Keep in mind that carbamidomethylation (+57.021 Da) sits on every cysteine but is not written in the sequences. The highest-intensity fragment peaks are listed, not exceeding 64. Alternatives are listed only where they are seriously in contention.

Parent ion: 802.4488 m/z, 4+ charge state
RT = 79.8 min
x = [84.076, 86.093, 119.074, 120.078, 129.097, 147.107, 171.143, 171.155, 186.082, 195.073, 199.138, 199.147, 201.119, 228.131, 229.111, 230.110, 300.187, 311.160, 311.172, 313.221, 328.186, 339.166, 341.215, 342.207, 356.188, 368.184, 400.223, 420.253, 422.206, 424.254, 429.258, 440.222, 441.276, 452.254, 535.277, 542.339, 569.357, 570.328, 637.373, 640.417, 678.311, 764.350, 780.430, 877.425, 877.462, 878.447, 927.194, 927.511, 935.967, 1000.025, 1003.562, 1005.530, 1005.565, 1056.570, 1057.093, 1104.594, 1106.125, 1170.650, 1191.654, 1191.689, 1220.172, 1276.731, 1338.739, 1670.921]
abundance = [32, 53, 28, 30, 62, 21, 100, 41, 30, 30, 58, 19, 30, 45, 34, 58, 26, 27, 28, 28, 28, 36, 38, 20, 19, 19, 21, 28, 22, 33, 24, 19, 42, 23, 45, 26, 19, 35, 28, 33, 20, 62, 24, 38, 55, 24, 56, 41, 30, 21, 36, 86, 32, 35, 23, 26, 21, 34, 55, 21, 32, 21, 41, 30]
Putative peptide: VVTQGGLIVEVLKAEANFFSVKLNDDTTAK
Match probability: 90%
Cleavages seen: 14 of 29 | Organism: Helicobacter pylori | Precursor neutral mass: 3205.766 Da | Residues the ladder does not order: G5-I8, V9-V11, A14-F19, N24-D25, T27-K30
Annotation:
120.078: imm(F)
199.147: b2
300.187: b3
342.207: int. IVE
400.223: int. KAEA
420.253: y4
441.276: int. IVEV
535.277: y5
637.373: b7-H2O
764.350: y7
877.425: y8
927.194: y26+++
935.967: y17++
1000.025: y18++
1003.562: y28+++
1005.530: y9
1056.570: y19++
1104.594: y10
1191.654: y11
1191.689: b12-NH3
1220.172: y22++

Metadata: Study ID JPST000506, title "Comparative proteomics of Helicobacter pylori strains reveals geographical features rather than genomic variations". Sample conditions: organism: Helicobacter pylori. Proteins were cut into peptides with trypsin.